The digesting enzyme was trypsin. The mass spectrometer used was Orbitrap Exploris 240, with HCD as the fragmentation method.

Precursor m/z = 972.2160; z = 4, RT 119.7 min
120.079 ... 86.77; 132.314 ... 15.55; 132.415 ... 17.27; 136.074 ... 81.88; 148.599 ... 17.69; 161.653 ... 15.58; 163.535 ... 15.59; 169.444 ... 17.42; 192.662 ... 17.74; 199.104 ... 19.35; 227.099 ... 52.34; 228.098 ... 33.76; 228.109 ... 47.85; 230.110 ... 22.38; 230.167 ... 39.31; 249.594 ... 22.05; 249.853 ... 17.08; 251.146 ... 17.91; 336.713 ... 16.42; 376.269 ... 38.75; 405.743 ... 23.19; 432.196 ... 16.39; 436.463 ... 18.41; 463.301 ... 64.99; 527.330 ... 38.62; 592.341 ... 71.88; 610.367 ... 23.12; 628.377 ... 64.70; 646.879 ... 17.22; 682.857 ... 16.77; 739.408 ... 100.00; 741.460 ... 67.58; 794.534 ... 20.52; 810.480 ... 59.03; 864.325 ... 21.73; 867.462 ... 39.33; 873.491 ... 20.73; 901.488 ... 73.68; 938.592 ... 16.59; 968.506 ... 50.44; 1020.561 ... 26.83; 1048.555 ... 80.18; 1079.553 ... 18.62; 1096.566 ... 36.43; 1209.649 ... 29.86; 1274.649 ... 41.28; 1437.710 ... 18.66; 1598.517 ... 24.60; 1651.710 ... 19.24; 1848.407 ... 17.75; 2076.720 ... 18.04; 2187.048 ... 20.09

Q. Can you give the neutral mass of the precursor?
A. 3884.835 Da; that is (m/z − 1.00728) times 4.

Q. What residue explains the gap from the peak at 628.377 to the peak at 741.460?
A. Observed difference: 113.083. Matching residue: leucine or isoleucine (L/I). Residue mass: 113.084.

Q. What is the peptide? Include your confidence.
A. (+229.16)-SPLTIC(+57.02)FPEYPGSNTYEDAAAYIQTQFESK(+229.16), 99%

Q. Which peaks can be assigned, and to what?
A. y1 +K(+229.16) (376.269), y2 +S (463.301), y3 +E (592.341), y4 +F (739.408), y5 +Q (867.462), y6 +T (968.506), y7 +Q (1096.566), y8 +I (1209.649), b3 +(+229.16)-SPL (527.330), b4 +T (628.377), b5 +I (741.460), b6 +C(+57.02) (901.488), b7 +F (1048.555), b9 +PE (1274.649), b10 +Y (1437.710), b4-H2O (610.367), a6 (873.491), a7 (1020.561), int. PE-CO (199.104), int. PE (227.099), int. QT (230.110), imm. F (120.079), imm. Y (136.074), whole tag (230.167)